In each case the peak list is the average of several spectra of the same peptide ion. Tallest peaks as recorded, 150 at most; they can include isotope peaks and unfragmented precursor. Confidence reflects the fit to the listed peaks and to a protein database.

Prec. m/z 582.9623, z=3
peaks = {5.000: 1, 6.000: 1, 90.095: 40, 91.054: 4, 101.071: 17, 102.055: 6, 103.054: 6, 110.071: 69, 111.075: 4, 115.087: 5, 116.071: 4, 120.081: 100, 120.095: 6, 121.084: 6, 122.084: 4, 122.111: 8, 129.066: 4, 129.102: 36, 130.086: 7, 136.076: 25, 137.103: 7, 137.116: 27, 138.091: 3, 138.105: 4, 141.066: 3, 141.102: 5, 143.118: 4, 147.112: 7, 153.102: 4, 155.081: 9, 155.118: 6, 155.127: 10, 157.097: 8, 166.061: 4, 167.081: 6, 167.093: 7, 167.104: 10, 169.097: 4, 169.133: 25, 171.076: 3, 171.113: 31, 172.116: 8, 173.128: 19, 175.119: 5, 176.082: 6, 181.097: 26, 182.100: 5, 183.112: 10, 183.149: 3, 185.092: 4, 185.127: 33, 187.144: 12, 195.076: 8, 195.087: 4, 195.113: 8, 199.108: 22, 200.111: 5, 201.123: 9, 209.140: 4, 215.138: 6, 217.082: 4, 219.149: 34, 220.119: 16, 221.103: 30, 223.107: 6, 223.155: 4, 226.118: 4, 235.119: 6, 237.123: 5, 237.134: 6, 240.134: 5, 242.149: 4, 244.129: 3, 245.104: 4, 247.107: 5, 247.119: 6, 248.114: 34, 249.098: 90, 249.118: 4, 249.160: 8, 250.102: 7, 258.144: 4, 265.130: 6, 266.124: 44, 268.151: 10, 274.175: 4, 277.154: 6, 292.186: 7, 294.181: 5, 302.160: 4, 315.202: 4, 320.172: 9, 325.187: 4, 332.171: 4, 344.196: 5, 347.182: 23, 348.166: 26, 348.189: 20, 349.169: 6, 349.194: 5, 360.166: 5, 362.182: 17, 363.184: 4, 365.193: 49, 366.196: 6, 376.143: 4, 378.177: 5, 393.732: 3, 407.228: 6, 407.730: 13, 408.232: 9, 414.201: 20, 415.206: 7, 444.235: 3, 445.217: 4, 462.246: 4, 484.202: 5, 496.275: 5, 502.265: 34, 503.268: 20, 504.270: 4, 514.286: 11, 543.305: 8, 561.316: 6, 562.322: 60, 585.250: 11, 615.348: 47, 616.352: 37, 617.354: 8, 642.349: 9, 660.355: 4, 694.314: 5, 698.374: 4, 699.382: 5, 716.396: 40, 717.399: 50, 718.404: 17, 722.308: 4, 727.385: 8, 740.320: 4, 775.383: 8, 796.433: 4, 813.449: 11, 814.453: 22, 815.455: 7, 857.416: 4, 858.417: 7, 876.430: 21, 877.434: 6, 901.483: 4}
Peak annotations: y(1) 155.13, y(2) 292.19, b(2) 266.12, b(3) 365.19, b(4) 462.25, b(5) 561.32, y(1)-H2O 137.12, y(2)-H2O 274.18, y(6)-CH4SO 660.36, y(7)-CH4SO 775.38, y(8)-CH4SO 876.43, b(2)-H2O 248.11, b(2)-NH3 249.10, b(3)-H2O 347.18, b(3)-NH3 348.17, b(4)-H2O 444.24, b(4)-NH3 445.22, b(5)-H2O 543.31, a(1) 101.07, int PVF 344.20, int FVT 348.19, imm(E) 102.06, imm(H) 110.07, imm(F) 120.08, imm(H) iso1 111.08, imm(F) iso1 121.08, b(2)-H2O iso1 249.12, b(2)-NH3 iso1 250.10, b(3)-NH3 iso1 349.17, int FVT iso1 349.19, b(3) iso1 366.20, y(8)-CH4SO iso1 877.43
What it could be:
1. QHVPVFVTDEM(ox)VGHK(+8)	90%
Molecular formula: C71[13C]6H119N19[15N]2O23S
Calculated monoisotopic mass: 1745.8650 Da
Matched intensity: 34%
Bond coverage: 6 of 14
Protein match: Small ribosomal subunit protein uS19 (rpsS, P0A7U3)
Protein positions: 56-70
Species: Escherichia coli

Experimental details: Sample source (organism): Escherichia coli. Method used for fragmentation: HCD.